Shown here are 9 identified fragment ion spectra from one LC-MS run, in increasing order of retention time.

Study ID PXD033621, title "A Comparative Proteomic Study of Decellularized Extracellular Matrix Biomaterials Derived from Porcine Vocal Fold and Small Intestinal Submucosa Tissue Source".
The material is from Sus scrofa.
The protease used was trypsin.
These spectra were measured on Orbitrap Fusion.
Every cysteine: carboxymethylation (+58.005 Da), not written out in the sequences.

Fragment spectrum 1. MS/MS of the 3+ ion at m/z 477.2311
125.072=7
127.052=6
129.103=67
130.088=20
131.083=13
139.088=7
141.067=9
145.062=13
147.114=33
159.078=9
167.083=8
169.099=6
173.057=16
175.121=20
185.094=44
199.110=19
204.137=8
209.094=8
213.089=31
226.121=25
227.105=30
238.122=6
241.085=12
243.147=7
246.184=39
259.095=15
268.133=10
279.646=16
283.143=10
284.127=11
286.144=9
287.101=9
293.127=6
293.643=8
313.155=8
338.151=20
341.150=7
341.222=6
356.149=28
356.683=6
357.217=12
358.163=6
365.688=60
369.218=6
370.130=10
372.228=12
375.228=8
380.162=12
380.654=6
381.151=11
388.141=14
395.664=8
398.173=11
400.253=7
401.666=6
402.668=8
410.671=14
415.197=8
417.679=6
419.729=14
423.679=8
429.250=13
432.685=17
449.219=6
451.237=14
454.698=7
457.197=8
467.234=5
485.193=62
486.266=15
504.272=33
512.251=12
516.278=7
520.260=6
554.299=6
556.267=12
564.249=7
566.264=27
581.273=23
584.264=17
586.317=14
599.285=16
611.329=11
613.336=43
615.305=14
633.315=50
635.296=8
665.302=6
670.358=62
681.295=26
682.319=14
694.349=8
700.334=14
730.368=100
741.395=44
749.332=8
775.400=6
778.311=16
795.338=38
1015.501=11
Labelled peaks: 147.11 is y_1 +K | 246.18 is y_2 +V | 375.23 is y_3 +E | 504.27 is y_4 +E | 633.32 is y_5 +E | 730.37 is y_6 +P | 365.69 is y_6^2 | 1015.50 is y_9 +PST | 173.06 is b_2 +DG | 287.10 is b_3 +N | 415.20 is b_4 +K | 512.25 is b_5 +P | 599.29 is b_6 +S | 700.33 is b_7 +T | 129.10 is y_1-18 | 130.09 is y_1-17 | 357.22 is y_3-18 | 486.27 is y_4-18 | 615.31 is y_5-18 | 356.68 is y_6-18^2 | 398.17 is b_4-17 | 581.27 is b_6-18 | 682.32 is b_7-18 | 145.06 is a_2 | 268.13 is internal PST-18 | 286.14 is internal PST | 356.15 is internal PEE | 358.16 is internal EEV | 370.13 is internal EEE-18 | 388.14 is internal EEE | 457.20 is internal TPEE | 485.19 is internal PEEE | 584.26 is internal PEEEV
ID: DGNKPSTPEEEVK
Estimated confidence: very strong, 99%
Lower-ranked matches: nothing close
Residues whose order the peaks leave open: D1-G2

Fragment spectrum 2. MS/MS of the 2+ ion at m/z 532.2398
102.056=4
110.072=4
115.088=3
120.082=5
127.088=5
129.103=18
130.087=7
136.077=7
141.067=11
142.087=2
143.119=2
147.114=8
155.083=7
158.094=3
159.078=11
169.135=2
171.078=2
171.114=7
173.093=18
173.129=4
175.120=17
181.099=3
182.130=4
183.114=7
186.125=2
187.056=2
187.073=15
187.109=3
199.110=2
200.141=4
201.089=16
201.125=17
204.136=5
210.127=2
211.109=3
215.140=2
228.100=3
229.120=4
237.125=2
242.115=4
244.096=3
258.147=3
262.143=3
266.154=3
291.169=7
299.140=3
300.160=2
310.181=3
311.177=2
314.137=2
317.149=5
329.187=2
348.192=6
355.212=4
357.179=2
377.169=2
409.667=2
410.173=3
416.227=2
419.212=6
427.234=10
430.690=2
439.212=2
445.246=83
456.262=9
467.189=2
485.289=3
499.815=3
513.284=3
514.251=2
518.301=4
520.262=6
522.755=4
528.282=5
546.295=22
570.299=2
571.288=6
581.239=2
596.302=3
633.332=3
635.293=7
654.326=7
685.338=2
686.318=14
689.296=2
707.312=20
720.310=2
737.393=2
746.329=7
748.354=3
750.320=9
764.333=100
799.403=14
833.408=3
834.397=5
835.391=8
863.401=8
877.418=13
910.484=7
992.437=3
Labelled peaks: 147.11 is y_1 +K | 204.14 is y_2 +G | 291.17 is y_3 +S | 348.19 is y_4 +G | 445.25 is y_5 +P | 546.30 is y_6 +T | 707.31 is y_7 +C | 764.33 is y_8 +G | 877.42 is y_9 +I | 439.21 is y_9^2 | 992.44 is y_10 +D | 187.07 is b_2 +AD | 300.16 is b_3 +I | 357.18 is b_4 +G | 129.10 is y_1-18 | 130.09 is y_1-17 | 186.13 is y_2-18 | 187.11 is y_2-17 | 427.23 is y_5-18 | 528.28 is y_6-18 | 689.30 is y_7-18 | 746.33 is y_8-18 | 159.08 is a_2 | 329.19 is a_4 | 127.09 is internal PG-28 | 143.12 is internal IG-28 | 155.08 is internal PG | 171.11 is internal IG | 181.10 is internal TP-18 | 199.11 is internal TP | 201.13 is internal DI-28 | 229.12 is internal DI | 242.12 is internal PGS | 299.14 is internal PGSG
ID: ADIGCTPGSGK
Estimated confidence: very strong, 99%
Lower-ranked matches: nothing close
Residues whose order the peaks leave open: none

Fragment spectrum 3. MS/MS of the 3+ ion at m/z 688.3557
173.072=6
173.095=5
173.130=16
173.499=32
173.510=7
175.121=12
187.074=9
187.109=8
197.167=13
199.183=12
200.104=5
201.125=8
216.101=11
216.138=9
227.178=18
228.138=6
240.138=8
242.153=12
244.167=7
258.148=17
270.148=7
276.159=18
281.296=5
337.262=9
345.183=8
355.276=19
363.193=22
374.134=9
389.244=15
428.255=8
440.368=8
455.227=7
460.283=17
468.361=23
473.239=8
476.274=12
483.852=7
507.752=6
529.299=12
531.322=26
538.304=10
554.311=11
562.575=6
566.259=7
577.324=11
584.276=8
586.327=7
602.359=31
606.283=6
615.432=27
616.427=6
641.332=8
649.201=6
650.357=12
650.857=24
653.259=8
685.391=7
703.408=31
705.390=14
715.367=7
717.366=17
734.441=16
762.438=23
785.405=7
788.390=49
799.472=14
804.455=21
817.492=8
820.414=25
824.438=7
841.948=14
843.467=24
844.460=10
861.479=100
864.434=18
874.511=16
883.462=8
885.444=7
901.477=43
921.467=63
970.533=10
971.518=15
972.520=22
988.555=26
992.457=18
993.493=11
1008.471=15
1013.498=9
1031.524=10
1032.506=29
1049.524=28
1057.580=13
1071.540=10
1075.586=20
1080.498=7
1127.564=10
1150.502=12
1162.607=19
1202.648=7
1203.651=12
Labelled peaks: 276.16 is y_2 +EK | 363.19 is y_3 +S | 476.27 is y_4 +L | 577.32 is y_5 +T | 705.39 is y_6 +Q | 820.41 is y_7 +D | 921.47 is y_8 +T | 1049.52 is y_9 +Q | 1162.61 is y_10 +L | 216.14 is b_2 +SK | 345.18 is b_3 +E | 173.10 is b_3^2 | 788.39 is b_8 | 901.48 is b_9 +I | 258.15 is y_2-18 | 1031.52 is y_9-18 | 1032.51 is y_9-17 | 883.46 is b_9-18 | 785.41 is b_15-18^2 | 841.95 is b_16-18^2
ID: SKESVGEAILQTDQTLSEK
Estimated confidence: very strong, 99%
Lower-ranked matches: nothing close
Residues whose order the peaks leave open: S1-K2, S4-A8, E18-K19
Apparently also in the isolation window: KLLLFSDGNSQGTTAAAIEK/3 at m/z 688.70, with 355.28 is b_3 | 389.24 is y_3 | 460.28 is y_4 | 468.36 is b_4 | 531.32 is y_5 | 602.36 is y_6 | 615.43 is b_5 | 703.41 is y_7 | 804.46 is y_8 | 817.49 is b_7 | 861.48 is y_9 | 874.51 is b_8 | 988.56 is b_9 | 1203.65 is b_11

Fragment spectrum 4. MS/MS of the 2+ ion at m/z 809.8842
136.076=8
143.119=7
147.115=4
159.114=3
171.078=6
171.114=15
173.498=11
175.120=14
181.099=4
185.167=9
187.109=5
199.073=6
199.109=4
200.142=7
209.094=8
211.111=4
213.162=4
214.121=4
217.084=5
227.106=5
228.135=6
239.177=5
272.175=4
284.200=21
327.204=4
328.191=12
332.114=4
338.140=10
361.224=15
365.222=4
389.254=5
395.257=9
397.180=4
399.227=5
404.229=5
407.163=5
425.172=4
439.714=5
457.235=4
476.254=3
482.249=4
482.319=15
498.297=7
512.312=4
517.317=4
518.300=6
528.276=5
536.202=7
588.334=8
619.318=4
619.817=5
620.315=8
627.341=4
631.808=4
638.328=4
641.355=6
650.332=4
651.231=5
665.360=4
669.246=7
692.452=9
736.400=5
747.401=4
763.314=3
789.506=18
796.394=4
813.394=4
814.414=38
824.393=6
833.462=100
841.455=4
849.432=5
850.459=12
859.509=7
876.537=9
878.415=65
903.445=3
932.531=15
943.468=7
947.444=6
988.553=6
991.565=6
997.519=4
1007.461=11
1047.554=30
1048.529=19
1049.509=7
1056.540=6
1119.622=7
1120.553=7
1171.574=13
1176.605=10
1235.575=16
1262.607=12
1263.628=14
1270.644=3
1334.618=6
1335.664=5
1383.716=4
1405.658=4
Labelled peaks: 175.12 is y_1 +R | 389.25 is y_3 +IT | 518.30 is y_4 +E | 665.36 is y_5 +F | 736.40 is y_6 +A | 833.46 is y_7 +P | 932.53 is y_8 +V | 1047.55 is y_9 +D | 1176.61 is y_10 +E | 1263.63 is y_11 +S | 227.11 is b_2 +EP | 209.09 is b_2-18 | 338.14 is b_3-18 | 425.17 is b_4-18 | 669.25 is b_6-18 | 199.11 is a_2 | 332.11 is internal SED
ID: EPESEDVPAFEITR
Estimated confidence: very strong, 99%
Lower-ranked matches: nothing close
Residues whose order the peaks leave open: E1-P2, I12-T13

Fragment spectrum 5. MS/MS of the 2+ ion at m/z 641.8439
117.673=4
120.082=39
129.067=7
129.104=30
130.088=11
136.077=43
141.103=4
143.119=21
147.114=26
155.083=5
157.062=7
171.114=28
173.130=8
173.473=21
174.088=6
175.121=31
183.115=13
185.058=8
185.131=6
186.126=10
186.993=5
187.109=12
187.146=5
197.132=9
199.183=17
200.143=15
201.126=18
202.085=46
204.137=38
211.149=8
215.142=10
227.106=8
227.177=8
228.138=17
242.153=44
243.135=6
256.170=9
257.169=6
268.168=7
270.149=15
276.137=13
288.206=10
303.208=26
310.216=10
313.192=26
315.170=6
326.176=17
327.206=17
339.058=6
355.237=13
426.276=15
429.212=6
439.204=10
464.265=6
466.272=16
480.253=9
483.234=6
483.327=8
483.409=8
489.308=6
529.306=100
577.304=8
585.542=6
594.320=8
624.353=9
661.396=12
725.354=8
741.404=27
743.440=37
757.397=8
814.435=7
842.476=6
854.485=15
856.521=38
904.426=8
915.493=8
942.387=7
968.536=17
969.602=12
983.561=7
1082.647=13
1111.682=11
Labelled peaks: 147.11 is y_1 +K | 204.14 is y_2 +G | 303.21 is y_3 +V | 466.27 is y_4 +Y | 741.40 is y_6 +FQ | 854.49 is y_7 +I | 968.54 is y_8 +N | 202.09 is b_2 +SN | 315.17 is b_3 +L | 429.21 is b_4 +N | 129.10 is y_1-18 | 130.09 is y_1-17 | 186.13 is y_2-18 | 187.11 is y_2-17 | 577.30 is y_5-17 | 185.06 is b_2-17 | 174.09 is a_2 | 439.20 is internal FQY | 120.08 is immonium F | 136.08 is immonium Y
ID: SNLNIFQYVGK
Estimated confidence: very strong, 99%
Lower-ranked matches: nothing close
Residues whose order the peaks leave open: S1-N2, F6-Q7

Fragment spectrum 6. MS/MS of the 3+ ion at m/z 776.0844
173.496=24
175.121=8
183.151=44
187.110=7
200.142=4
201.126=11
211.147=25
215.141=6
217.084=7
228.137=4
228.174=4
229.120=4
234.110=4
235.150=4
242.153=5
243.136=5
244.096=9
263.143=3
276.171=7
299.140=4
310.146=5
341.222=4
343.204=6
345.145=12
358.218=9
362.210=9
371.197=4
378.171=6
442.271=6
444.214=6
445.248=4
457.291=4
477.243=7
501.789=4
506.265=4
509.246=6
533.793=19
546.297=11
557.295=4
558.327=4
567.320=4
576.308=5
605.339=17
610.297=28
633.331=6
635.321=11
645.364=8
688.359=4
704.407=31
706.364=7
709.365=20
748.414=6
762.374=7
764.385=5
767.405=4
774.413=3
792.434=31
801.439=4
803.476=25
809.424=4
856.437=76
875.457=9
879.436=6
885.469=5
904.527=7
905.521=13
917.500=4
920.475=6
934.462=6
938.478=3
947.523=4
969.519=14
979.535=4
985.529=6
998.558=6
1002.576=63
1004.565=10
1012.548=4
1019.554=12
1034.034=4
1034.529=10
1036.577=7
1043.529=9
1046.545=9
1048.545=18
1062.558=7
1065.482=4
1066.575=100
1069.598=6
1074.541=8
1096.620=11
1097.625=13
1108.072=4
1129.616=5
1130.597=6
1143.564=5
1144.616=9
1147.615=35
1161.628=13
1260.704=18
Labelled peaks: 362.21 is y_3 +SQK | 509.25 is y_4 +M[Oxidation] | 610.30 is y_5 +T | 709.37 is y_6 +V | 856.44 is y_7 +F | 969.52 is y_8 +I | 1066.58 is y_9 +P | 533.79 is y_9^2 | 228.17 is b_2 +VK | 343.20 is b_3 +D | 442.27 is b_4 +V | 605.34 is b_5 +Y | 704.41 is b_6 +V | 803.48 is b_7 +V | 904.53 is b_8 +T | 1019.55 is b_9 +D | 1147.62 is b_10 +Q | 1260.70 is b_11 +I | 445.25 is y_4-64 | 546.30 is y_5-64 | 792.43 is y_7-64 | 905.52 is y_8-64 | 1002.58 is y_9-64 | 501.79 is y_9-64^2 | 645.36 is y_11-18^2 | 211.15 is b_2-17 | 1129.62 is b_10-18 | 1130.60 is b_10-17 | 201.13 is internal VT | 217.08 is internal TD | 235.15 is internal VY-28 | 242.15 is internal QI | 244.10 is internal DQ | 263.14 is internal VY | 345.15 is internal TDQ | 358.22 is internal PIF | 378.17 is internal DVY | 444.21 is internal VTDQ | 457.29 is internal PIFV | 477.24 is internal DVYV | 506.27 is internal KDVY
ID: VKDVYVVTDQIPIFVTM[Oxidation]SQK
Estimated confidence: very strong, 99%
Lower-ranked matches: nothing close
Residues whose order the peaks leave open: V1-K2, S18-K20

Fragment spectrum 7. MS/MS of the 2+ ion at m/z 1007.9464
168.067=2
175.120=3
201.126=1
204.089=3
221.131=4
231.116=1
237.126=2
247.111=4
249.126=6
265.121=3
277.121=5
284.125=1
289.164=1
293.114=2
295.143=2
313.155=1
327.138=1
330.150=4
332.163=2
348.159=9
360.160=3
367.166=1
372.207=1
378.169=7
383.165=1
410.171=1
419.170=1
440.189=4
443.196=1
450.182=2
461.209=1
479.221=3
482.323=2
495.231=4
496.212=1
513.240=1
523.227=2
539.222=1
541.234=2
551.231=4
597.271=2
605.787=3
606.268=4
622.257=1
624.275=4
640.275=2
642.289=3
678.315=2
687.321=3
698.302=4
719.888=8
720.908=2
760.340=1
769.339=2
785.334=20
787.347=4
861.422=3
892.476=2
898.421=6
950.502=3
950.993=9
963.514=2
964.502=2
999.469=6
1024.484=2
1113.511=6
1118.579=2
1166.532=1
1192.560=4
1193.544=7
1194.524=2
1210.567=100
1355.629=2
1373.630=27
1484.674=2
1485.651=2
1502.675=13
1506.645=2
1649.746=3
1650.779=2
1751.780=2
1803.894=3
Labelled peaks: 175.12 is y_1 +R | 289.16 is y_2 +N | 450.18 is y_3 +C | 551.23 is y_4 +T | 698.30 is y_5 +F | 785.33 is y_6 +S | 898.42 is y_7 +I | 999.47 is y_8 +T | 1113.51 is y_9 +N | 1210.57 is y_10 +P | 605.79 is y_10^2 | 1373.63 is y_11 +Y | 687.32 is y_11^2 | 1502.68 is y_12 +E | 1649.75 is y_13 +F | 265.12 is b_2 +YT | 513.24 is b_4 +TF | 642.29 is b_5 +E | 1192.56 is y_10-18 | 1193.54 is y_10-17 | 597.27 is y_10-17^2 | 1355.63 is y_11-18 | 678.32 is y_11-18^2 | 1484.67 is y_12-18 | 1485.65 is y_12-17 | 247.11 is b_2-18 | 348.16 is b_3-18 | 495.23 is b_4-18 | 624.28 is b_5-18 | 787.35 is b_6-18 | 237.13 is a_2 | 201.13 is internal IS | 221.13 is internal TF-28 | 231.12 is internal TF-18 | 249.13 is internal TF | 277.12 is internal FE | 293.11 is internal EY | 295.14 is internal PNT-18 | 313.16 is internal PNT | 360.16 is internal TFE-18 | 378.17 is internal TFE | 440.19 is internal FEY | 479.22 is internal TTFE | 541.23 is internal TFEY
ID: YTTFEYPNTISFTCNR
Estimated confidence: very strong, 99%
Lower-ranked matches: nothing close
Residues whose order the peaks leave open: Y1-T2

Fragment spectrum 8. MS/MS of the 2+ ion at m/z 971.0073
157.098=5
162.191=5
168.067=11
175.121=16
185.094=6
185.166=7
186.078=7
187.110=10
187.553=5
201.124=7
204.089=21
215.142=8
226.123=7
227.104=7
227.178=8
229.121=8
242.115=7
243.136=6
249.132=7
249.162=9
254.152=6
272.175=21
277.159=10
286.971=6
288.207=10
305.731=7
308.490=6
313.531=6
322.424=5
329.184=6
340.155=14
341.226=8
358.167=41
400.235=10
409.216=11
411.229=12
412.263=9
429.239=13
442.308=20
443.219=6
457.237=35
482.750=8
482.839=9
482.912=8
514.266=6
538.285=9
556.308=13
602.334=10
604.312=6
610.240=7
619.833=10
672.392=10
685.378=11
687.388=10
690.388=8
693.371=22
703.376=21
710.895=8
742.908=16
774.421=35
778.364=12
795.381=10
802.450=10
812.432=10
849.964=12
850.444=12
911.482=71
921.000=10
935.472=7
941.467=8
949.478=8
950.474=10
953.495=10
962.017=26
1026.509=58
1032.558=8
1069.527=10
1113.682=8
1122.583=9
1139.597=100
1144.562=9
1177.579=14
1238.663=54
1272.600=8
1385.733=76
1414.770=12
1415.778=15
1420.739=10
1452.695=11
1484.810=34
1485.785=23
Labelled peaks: 175.12 is y_1 +R | 272.18 is y_2 +P | 400.24 is y_3 +Q | 687.39 is y_6 +SSI | 774.42 is y_7 +S | 911.48 is y_8 +H | 1026.51 is y_9 +D | 1139.60 is y_10 +L | 1238.66 is y_11 +V | 619.83 is y_11^2 | 1385.73 is y_12 +F | 693.37 is y_12^2 | 1484.81 is y_13 +V | 742.91 is y_13^2 | 849.96 is y_15^2 +DV | 243.14 is b_2 +EL | 358.17 is b_3 +D | 457.24 is b_4 +V | 556.31 is b_5 +V | 703.38 is b_6 +F | 802.45 is b_7 +V | 1122.58 is y_10-17 | 340.16 is b_3-18 | 215.14 is a_2 | 429.24 is a_4 | 962.02 is precursor-18^2 | 226.12 is internal QP | 229.12 is internal LD | 329.18 is internal SIQ
ID: ELDVVFVLDHSSSIQPR
Estimated confidence: very strong, 99%
Lower-ranked matches: nothing close
Residues whose order the peaks leave open: E1-L2, S12-I14

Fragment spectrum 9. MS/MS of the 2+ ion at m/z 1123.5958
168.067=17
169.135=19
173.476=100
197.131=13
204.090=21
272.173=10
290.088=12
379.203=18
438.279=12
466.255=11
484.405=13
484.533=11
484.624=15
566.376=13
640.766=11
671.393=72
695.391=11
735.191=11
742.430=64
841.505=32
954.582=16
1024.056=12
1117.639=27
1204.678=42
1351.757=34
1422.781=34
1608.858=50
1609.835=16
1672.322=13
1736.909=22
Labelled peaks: 671.39 is y_7 | 742.43 is y_8 +A | 841.51 is y_9 +V | 954.58 is y_10 +L | 1117.64 is y_11 +Y | 1204.68 is y_12 +S | 1351.76 is y_13 +F | 1422.78 is y_14 +A | 1608.86 is y_16 +GE | 1736.91 is y_17 +Q | 695.39 is b_7 | 379.20 is b_4-18 | 169.14 is internal PV-28 | 197.13 is internal PV | 438.28 is internal PVLQ
ID: EAPVLQGEAFSYLVAPVGGSVR
Estimated confidence: strong, 90%
Lower-ranked matches: nothing close
Residues whose order the peaks leave open: E1-L5, P16-R22